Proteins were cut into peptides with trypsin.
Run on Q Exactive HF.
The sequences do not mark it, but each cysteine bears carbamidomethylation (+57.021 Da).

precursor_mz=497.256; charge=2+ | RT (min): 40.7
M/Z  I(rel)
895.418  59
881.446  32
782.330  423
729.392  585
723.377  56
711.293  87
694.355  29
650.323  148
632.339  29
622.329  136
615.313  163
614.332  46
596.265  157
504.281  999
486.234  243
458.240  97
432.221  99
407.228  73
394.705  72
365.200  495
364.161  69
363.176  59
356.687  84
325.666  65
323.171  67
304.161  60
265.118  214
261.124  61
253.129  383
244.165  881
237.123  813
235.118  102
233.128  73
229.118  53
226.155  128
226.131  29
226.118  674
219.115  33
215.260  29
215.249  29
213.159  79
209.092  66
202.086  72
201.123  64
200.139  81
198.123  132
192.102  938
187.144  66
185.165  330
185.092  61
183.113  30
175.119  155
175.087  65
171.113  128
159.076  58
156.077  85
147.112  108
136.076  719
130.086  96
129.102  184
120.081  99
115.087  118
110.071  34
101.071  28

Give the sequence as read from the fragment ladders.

Precursor m/z 497.256, charge 2+, neutral mass 992.497 Da.

Start at 19.018 (water plus a proton) and follow the y series from the C-terminus:
y1 147.112: +128.094 = K
y2 244.165: +97.053 = P
y3 407.228: +163.063 = Y
y4 504.281: +97.053 = P
y5 632.339: +128.058 = Q
y6 729.392: +97.053 = P
The last y ion falls 264.11 short of MH+, which corresponds to a gap consistent with T + Y

Sequence with mass gaps: (264.11 Da)PQPYPK.

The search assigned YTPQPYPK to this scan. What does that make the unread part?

264.11 = YT (calculated 264.111)
Whole peptide: calculated 992.497 Da, measured 992.497.

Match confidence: 99%
Ions assigned:
101.071  immonium Q
129.102  y1-H2O+
130.086  y1-NH3+
136.076  immonium Y
147.112  y1+
198.123  int(PQ-CO)
226.118  int(PQ)
226.155  y2-H2O+
233.128  int(PY-CO)
237.123  a2+
244.165  y2+
261.124  int(PY)
265.118  b2+
323.171  int(PQP)
356.687  y6-NH3++
365.200  y6++
407.228  y3+
486.234  int(PQPY)
504.281  y4+
615.313  y5-NH3+
632.339  y5+
729.392  y6+
Further peaks fit a co-eluting peptide: VIADYEER (2+, m/z 497.75): y1+ 175.119, b2+ 213.159, y2+ 304.161, y4+ 596.265, y5+ 711.293, y6+ 782.330, y7+ 895.418